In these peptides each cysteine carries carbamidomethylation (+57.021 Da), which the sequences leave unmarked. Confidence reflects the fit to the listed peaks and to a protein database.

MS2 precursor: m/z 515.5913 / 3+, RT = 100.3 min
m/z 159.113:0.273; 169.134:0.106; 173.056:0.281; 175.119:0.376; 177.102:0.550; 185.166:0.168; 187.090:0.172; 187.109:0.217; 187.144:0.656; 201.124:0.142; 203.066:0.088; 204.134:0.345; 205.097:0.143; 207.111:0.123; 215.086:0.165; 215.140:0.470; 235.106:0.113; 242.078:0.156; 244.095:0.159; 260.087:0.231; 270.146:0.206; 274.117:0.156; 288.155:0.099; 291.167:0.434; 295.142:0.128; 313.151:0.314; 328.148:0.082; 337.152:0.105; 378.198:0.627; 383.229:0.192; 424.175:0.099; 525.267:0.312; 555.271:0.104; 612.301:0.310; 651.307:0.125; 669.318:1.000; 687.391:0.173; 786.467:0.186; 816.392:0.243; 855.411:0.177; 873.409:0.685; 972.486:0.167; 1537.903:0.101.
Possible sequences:
#1 GDSVTLVGFGSFSSGK [99%]
Modifications: none
Formula: C68H105N17O24
Monoisotopic mass: 1543.7518 Da
Bonds covered: 11 of 15
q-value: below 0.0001
Species: Cupriavidus metallidurans
Precursor neutral mass: 1543.752 Da
Peaks accounted for: b2 at 173.056, internal-GF-CO at 177.102, y2-NH3 at 187.109, internal-TL-CO at 187.144, internal-VT at 201.124, internal-DS at 203.066, y2 at 204.134, internal-GF at 205.097, internal-SF-CO at 207.111, internal-TL at 215.140, internal-SF at 235.106, b3-H2O at 242.078, b3 at 260.087, internal-SVT-H2O at 270.146, internal-SVT at 288.155, y3 at 291.167, y4 at 378.198, y5 at 525.267, b6-H2O at 555.271, y6 at 612.301, y7-H2O at 651.307, y7 at 669.318, y8 at 816.392, y9-H2O at 855.411, y9 at 873.409, y10 at 972.486

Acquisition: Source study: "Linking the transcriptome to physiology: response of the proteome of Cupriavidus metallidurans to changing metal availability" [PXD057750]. The sample comes from Cupriavidus metallidurans CH34. Recorded for this sample: medium: Tris-buffered mineral salt medium with sodium gluconate. Proteins were cut into peptides with trypsin. The measurements used Orbitrap Exploris 480 as the mass spectrometer and HCD for fragmentation.